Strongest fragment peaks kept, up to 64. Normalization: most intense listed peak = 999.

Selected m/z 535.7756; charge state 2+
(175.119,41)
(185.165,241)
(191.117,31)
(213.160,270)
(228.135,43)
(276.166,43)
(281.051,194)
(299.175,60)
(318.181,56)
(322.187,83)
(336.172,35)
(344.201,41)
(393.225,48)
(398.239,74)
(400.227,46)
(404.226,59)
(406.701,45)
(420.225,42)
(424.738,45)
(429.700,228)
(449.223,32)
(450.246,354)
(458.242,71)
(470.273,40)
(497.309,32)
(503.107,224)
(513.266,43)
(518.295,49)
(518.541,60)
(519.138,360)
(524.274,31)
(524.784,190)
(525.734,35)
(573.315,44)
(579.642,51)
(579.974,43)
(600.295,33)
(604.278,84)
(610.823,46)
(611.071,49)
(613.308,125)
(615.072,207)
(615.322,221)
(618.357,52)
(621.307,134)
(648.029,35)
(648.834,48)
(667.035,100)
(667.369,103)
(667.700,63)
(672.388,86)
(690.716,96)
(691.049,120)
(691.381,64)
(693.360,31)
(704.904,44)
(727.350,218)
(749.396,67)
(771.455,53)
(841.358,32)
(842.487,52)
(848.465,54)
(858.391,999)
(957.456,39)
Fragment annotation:
y1+	175.119
y2+	322.187
y3+	393.225
y4+	450.246
y5+	613.308
y6+	727.350
y7+	858.391
y7++	429.700
y8+	957.456
b2+	213.160
b3+	344.201
b4+	458.242
b5+	621.307
y7-NH3+	841.358
b5-NH3+	604.278
a2+	185.165
Best match: IVMNYGAFR [99%]
Modifications: none
Formula: C49H75N13O12S
Mass error: -1.2 ppm
Intensity explained: 45%
Bond coverage: 8 of 8
Neutral mass: 1069.537 Da

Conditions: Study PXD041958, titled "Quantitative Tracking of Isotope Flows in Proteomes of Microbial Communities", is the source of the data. Recorded for this sample: organism: acid mine drainage microbial community; material: biofilm; time: time point 0; setting: laboratory bioreactor, 40 °C, aerobic. Proteins were cut into peptides with trypsin. Instrument and fragmentation method: LTQ Orbitrap Velos, CID.